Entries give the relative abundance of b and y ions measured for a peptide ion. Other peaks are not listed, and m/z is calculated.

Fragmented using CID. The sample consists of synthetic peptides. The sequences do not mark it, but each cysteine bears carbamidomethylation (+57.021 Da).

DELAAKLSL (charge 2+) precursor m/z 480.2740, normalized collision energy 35
[219.134, 140] (y2)
[245.077, 729] (b2)
[332.218, 100] (y3)
[358.161, 719] (b3)
[414.727, 90] (b8^2+)
[422.761, 20] (y8^2+)
[429.198, 679] (b4)
[460.313, 310] (y4)
[500.235, 230] (b5)
[531.350, 759] (y5)
[602.387, 999] (y6)
[628.330, 70] (b6)
[715.471, 739] (y7)
[741.414, 210] (b7)
[828.446, 250] (b8)

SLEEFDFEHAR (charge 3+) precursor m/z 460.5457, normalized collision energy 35
[175.119, 30] (y1)
[201.123, 130] (b2)
[330.166, 70] (b3)
[383.215, 20] (y3)
[387.680, 50] (y6^2+)
[512.258, 10] (y4)
[525.736, 140] (y8^2+)
[590.257, 999] (y9^2+)
[646.799, 20] (y10^2+)
[659.326, 20] (y5)

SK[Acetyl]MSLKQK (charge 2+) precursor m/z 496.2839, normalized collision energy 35
[147.113, 30] (y1)
[258.145, 579] (b2)
[258.679, 50] (y4^2+)
[275.171, 80] (y2)
[302.195, 10] (y5^2+)
[367.715, 20] (y6^2+)
[389.185, 230] (b3)
[403.266, 120] (y3)
[423.231, 50] (b7^2+)
[452.768, 160] (y7^2+)
[476.217, 40] (b4)
[516.350, 80] (y4)
[589.301, 80] (b5)
[603.382, 410] (y5)
[717.396, 150] (b6)
[734.423, 999] (y6)
[845.455, 200] (b7)

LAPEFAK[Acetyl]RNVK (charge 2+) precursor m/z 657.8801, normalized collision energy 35
[452.772, 40] (y7^2+)
[478.272, 30] (b8^2+)
[516.325, 20] (y4)
[517.293, 10] (y8^2+)
[535.293, 20] (b9^2+)
[558.292, 60] (b5)
[565.819, 999] (y9^2+)
[584.827, 20] (b10^2+)
[601.338, 40] (y10^2+)
[629.329, 10] (b6)
[686.431, 20] (y5)
[757.468, 20] (y6)
[904.536, 40] (y7)
[955.536, 10] (b8)
[1069.579, 10] (b9)
[1130.632, 30] (y9)
[1168.647, 40] (b10)

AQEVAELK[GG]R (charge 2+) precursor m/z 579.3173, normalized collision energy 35
[175.119, 50] (y1)
[200.103, 250] (b2)
[329.146, 350] (b3)
[330.195, 40] (y4^2+)
[365.714, 10] (y5^2+)
[415.248, 10] (y6^2+)
[417.257, 410] (y2)
[428.214, 220] (b4)
[479.769, 140] (y7^2+)
[492.261, 30] (b8^2+)
[499.251, 150] (b5)
[530.341, 450] (y3)
[543.799, 100] (y8^2+)
[628.294, 120] (b6)
[659.383, 490] (y4)
[730.421, 999] (y5)
[741.378, 130] (b7)
[829.489, 470] (y6)
[958.532, 539] (y7)
[983.516, 110] (b8)

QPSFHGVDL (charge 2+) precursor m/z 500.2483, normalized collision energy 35
[247.129, 999] (y2)
[387.693, 72] (y7^2+)
[403.219, 72] (y4)
[434.701, 333] (b8^2+)
[460.219, 29] (b4)
[540.278, 43] (y5)
[597.278, 58] (b5)
[687.346, 72] (y6)
[753.368, 14] (b7)
[774.378, 43] (y7)
[868.395, 58] (b8)

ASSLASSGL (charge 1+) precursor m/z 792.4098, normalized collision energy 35
[276.155, 50] (y3)
[359.193, 183] (b4)
[363.187, 150] (y4)
[430.230, 999] (b5)
[434.225, 533] (y5)
[517.262, 599] (b6)
[547.309, 416] (y6)
[604.294, 833] (b7)
[634.341, 466] (y7)
[661.315, 882] (b8)
[721.373, 67] (y8)

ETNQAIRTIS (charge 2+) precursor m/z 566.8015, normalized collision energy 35
[451.756, 60] (y8^2+)
[473.199, 20] (b4)
[476.283, 999] (y4)
[502.280, 10] (y9^2+)
[514.280, 10] (b9^2+)
[544.236, 60] (b5)
[589.367, 290] (y5)
[657.320, 80] (b6)
[660.404, 200] (y6)
[788.462, 30] (y7)
[902.505, 50] (y8)